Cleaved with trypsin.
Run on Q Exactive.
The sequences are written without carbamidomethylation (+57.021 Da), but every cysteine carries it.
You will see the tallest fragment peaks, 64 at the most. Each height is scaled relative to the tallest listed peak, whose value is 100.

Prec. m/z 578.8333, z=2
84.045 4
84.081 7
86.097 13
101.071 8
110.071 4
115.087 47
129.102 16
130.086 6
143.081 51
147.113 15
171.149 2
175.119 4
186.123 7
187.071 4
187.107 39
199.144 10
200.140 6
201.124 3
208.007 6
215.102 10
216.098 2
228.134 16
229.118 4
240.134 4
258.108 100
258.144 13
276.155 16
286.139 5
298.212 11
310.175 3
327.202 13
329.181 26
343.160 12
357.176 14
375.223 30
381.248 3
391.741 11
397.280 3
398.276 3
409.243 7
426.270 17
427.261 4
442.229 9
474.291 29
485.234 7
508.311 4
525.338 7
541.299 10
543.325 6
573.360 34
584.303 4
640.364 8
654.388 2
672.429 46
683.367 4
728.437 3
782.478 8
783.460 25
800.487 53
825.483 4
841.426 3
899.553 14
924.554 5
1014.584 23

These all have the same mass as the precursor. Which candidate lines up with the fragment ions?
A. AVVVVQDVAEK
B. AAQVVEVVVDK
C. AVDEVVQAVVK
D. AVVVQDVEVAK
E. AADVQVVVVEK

E: AADVQVVVVEK. b and y ions that find a matching peak: 2 for A, 3 for B, 2 for C, 1 for D and 15 for E.

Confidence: almost certain, 99%
Identified fragments: E-18 immonium = 84.05 | K-17 immonium = 84.08 | Q immonium = 101.07 | a2 = 115.09 | y1-18 = 129.10 | y1-17 = 130.09 | b2 = 143.08 | y1 = 147.11 | internal VV-28 = 171.15 | internal AD = 187.07 | internal DV-28 = 187.11 | internal VV = 199.14 | internal VQ-28 = 200.14 | internal VE-28 = 201.12 | internal DV = 215.10 | internal VQ = 228.13 | internal VE = 229.12 | b3 = 258.11 | y2-18 = 258.14 | y2 = 276.16 | internal ADV = 286.14 | internal VVV = 298.21 | internal VQV = 327.20 | a4 = 329.18 | internal DVQ = 343.16 | b4 = 357.18 | y3 = 375.22 | y7-18^2 = 391.74 | internal VVVV = 397.28 | internal VQVV = 426.27 | internal DVQV = 442.23 | y4 = 474.29 | b5 = 485.23 | y5 = 573.36 | b6 = 584.30 | y6 = 672.43 | b7 = 683.37 | y7-18 = 782.48 | y7-17 = 783.46 | y7 = 800.49 | y8 = 899.55 | y9 = 1014.58